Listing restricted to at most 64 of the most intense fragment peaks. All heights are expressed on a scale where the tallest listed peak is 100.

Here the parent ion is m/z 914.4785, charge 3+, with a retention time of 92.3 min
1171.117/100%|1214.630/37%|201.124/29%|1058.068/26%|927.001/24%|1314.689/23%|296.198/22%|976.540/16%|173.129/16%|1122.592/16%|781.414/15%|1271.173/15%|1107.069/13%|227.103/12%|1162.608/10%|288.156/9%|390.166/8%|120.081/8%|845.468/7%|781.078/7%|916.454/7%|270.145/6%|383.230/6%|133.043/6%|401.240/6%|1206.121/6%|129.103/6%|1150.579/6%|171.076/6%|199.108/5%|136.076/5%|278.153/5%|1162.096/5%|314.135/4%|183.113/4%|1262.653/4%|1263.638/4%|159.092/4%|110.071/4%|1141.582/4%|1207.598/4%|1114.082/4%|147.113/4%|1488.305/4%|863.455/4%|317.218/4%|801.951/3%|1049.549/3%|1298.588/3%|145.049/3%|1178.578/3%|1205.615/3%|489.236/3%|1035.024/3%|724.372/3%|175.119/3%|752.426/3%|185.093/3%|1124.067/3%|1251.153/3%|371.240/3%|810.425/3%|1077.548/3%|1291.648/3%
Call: ISLSPEYVYSVSTFRELPRLEQK (prob. 0.90)
Modifications: none
Formula: C125H197N31O38
Calculated mass: 2740.4436 Da
Intensity explained: 77%
Cleavages seen: 12 of 22
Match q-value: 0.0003
Protein: Collagen alpha-3(VI) chain (Col6a3, E9PWQ3)
Protein positions: 1378-1400
Observed mass: 2740.414 Da
Stretches of unproven order: S12-Q22
Matched peaks:
1171.117/100% y19++|1214.630/37% y20++|201.124/29% b2|1058.068/26% y17++|927.001/24% y15++|1314.689/23% y22++|296.198/22% b3-H2O|976.540/16% y16++|173.129/16% a2|1122.592/16% y18++|781.414/15% none|1271.173/15% y21++|1107.069/13% none|227.103/12% int(PE)|1162.608/10% y19-NH3++|288.156/9% int(SLS)|390.166/8% int(PEY)|120.081/8% imm. F|845.468/7% y14++|781.078/7% none|916.454/7% none|270.145/6% int(SLS-H2O)|383.230/6% b4-H2O|133.043/6% none|401.240/6% b4|1206.121/6% y20-NH3++|129.103/6% y1-H2O|1150.579/6% none|171.076/6% none|199.108/5% int(PE-CO)|136.076/5% imm. Y|278.153/5% none|1162.096/5% none|314.135/4% int(SPE)|183.113/4% b2-H2O|1262.653/4% y21-NH3++|1263.638/4% none|159.092/4% none|110.071/4% none|1141.582/4% none|1207.598/4% none|1114.082/4% y18-NH3++|147.113/4% y1|1488.305/4% none|863.455/4% none|317.218/4% none|801.951/3% y13++|1049.549/3% y17-NH3++|1298.588/3% none|145.049/3% none|1178.578/3% none|1205.615/3% y20-H2O++|489.236/3% int(PEYV)|1035.024/3% none|724.372/3% none|175.119/3% none|752.426/3% y12++|185.093/3% int(SP)|1124.067/3% none|1251.153/3% none|371.240/3% none|810.425/3% none|1077.548/3% none|1291.648/3% none

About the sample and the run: Origin (species): Mus musculus. Conditions of this sample: material: extracellular matrix deposited by neonatal dermal fibroblasts; genotype: wild type; extract: decellularized matrix, urea solubilized, deglycosylated, Lys-C/trypsin digest. The proteins were cleaved with trypsin. Run on LTQ Orbitrap Velos.